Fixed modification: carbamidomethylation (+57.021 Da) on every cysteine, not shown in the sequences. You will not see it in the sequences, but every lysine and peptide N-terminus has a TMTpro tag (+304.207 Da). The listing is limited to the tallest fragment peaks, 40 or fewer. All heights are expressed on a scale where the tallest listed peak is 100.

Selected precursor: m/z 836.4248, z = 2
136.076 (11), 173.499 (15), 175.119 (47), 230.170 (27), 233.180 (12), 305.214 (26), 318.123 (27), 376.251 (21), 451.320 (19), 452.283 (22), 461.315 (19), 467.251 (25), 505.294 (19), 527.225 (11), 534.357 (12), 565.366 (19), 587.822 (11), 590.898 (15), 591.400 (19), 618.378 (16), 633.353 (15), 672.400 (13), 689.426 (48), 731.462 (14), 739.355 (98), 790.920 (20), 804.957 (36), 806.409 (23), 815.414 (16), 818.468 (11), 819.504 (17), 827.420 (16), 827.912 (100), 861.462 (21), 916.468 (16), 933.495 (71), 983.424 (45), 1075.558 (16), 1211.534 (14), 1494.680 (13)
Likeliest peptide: RLDEDLAGYCR
ID confidence: 0.99
PTMs: only the fixed ones
Molecular formula: C64[13C]7H115N19[15N]2O23S
Explained intensity: 59%
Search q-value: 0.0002
Observed mass: 1670.835 Da
Order not fixed by the main ion series: L2-D3, L6-G8, Y9-C10
Fragment assignments: 827.912 prec-NH3^2 | 739.355 y6 | 933.495 b5 | 689.426 b3 | 175.119 y1 | 983.424 y8 | 318.123 y2-NH3 | 305.214 intact tag | 467.251 b5^2 | 461.315 b1 | 916.468 b5-NH3 | 827.420 prec-H2O^2 | 1211.534 y10 | 672.400 b3-NH3 | 587.822 b8^2 | 136.076 imm Y | 818.468 b4

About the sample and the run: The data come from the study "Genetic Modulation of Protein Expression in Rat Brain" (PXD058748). Organism of origin: Rattus norvegicus. Sample details: material: whole brain. Protease for the digest: trypsin. MS/MS on Orbitrap Fusion, fragmentation by HCD.